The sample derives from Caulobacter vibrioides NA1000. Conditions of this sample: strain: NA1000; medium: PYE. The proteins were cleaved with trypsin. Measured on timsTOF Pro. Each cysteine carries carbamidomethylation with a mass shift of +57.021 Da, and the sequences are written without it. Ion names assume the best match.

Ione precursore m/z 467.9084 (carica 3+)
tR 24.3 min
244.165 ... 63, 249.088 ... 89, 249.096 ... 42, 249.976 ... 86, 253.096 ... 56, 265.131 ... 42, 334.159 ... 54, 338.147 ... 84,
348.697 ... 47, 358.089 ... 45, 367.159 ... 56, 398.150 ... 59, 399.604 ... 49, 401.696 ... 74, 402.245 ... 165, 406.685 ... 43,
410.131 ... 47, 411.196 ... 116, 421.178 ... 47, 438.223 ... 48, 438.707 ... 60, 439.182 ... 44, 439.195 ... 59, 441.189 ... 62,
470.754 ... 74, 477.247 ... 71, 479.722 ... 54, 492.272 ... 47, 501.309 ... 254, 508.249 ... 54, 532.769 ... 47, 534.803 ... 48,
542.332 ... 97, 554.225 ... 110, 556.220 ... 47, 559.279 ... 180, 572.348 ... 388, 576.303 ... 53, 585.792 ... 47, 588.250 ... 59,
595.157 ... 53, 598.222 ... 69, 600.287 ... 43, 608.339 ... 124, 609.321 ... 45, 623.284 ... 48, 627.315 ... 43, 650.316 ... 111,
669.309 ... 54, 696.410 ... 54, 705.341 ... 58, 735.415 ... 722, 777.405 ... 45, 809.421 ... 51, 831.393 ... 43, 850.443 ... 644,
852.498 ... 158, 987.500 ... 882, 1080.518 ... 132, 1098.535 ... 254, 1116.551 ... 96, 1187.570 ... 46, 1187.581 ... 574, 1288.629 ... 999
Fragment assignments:
y3 +NLR 402.245
y4 +V 501.309
y5 +A 572.348
y6 +Y 735.415
y7 +D 850.443
y8 +H 987.500
y9 +E 1116.551
y10 +A 1187.581
y11 +T 1288.629
b6^2 334.159
y9-H2O 1098.535
b7-H2O^2 406.685
int(HD) 253.096
int(AEH) 338.147
int(TAEH) 439.195
Possible sequences:
1. LTAEHDYAVNLR, probability 99%
PTMs: none
Monoisotopic mass: 1400.7048 Da
Precursor error: -1.0 ppm
Share of listed intensity explained: 62%
Cleavages seen: 9 of 11
Protein match: Conserved hypothetical membrane protein (CCNA_03059, A0A0H3CBA6)
Precursor neutral mass: 1400.703 Da